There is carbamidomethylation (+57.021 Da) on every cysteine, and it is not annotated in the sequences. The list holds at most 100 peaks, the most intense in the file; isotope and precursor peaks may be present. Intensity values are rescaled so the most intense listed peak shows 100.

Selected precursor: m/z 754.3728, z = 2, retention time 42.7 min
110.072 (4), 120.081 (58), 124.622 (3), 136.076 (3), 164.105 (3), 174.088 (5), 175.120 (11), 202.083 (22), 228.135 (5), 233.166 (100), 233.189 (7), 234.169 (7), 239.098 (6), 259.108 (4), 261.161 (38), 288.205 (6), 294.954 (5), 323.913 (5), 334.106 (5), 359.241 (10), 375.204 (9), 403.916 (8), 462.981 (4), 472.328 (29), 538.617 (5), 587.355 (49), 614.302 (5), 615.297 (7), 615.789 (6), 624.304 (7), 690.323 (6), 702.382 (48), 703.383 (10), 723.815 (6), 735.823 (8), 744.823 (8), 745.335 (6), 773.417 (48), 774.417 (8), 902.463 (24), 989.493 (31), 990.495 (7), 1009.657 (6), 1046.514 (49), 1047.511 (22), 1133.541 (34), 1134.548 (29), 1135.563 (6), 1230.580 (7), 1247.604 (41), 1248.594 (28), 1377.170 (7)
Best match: FLNSGSEAN[Deamidated]DLALR
Certainty: near certain, 99%
Modified residues: deamidation on N9
Calculated mass: 1506.7314 Da
Matched intensity: 83%
Bond coverage: 12 of 13
Protein: 5-phosphohydroxy-L-lysine phospho-lyase (PHYKPL, Q8IUZ5)
Protein positions: 109-122
Observed mass: 1506.731 Da
Order not shown by the fragments: F1-L2
Peak annotations: imm. F at 120.08; int. NS-CO at 174.09; y1 at 175.12; int. NS at 202.08; int. LN at 228.14; a2 at 233.17; a2 13C at 234.17; b2 at 261.16; y2 at 288.21; y3 at 359.24; b3 at 375.20; y4 at 472.33; y5 at 587.36; y12-H2O 2+ at 615.30; y12-NH3 2+ at 615.79; y12 2+ at 624.30; y6 at 702.38; y6 13C at 703.38; y7 at 773.42; y7 13C at 774.42; y8 at 902.46; y9 at 989.49; y9 13C at 990.50; y10 at 1046.51; y10 13C at 1047.51; y11 at 1133.54; y11 13C at 1134.55; y12-NH3 at 1230.58; y12 at 1247.60

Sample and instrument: Sample source (organism): Homo sapiens. How were the ions fragmented? By HCD.